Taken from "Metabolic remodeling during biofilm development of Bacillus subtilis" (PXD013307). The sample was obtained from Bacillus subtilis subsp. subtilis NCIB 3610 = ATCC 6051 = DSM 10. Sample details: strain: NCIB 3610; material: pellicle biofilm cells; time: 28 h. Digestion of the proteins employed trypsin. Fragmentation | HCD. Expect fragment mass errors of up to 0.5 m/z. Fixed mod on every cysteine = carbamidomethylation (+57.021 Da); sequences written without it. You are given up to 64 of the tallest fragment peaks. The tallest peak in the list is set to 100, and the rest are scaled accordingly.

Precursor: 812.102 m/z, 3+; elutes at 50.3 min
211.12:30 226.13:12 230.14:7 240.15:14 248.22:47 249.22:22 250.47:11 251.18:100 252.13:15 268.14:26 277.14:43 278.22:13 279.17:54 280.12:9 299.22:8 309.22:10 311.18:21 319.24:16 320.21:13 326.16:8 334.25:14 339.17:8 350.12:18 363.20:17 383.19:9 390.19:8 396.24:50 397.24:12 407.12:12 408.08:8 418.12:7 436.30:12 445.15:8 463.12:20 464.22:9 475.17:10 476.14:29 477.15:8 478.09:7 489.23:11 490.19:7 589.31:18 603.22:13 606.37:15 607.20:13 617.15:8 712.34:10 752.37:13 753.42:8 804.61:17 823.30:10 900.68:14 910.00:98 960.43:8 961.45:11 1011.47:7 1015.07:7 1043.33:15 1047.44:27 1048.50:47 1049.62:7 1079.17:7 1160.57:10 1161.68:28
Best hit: DYAGPIPIGKPISNSTAYILDTK [0.99]
Calculated mass: 2433.2791 Da | Intensity explained: 44% | Backbone bonds with an ion: 13 of 22 | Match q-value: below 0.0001 | Species: Bacillus subtilis | Measured neutral mass: 2433.284 Da | Residues whose order the peaks leave open: P5-I6, P7-I8, G9-N14, S15-T16, T22-K23
Identified fragments:
y2-H2O	230.14
y2	248.22
a2	251.18
b2	279.17
b3	350.12
y3	363.20
b4	407.12
y4	476.14
y4 13C	477.15
y5	589.31
b6	617.15
b14 2+ or y13 2+	712.34
y6	752.37
y6 13C	753.42
y15 2+	804.61
y7	823.30
y17-H2O 2+	900.68
y17 2+	910.00
y9	1011.47
y20 2+	1043.33
y22 2+	1160.57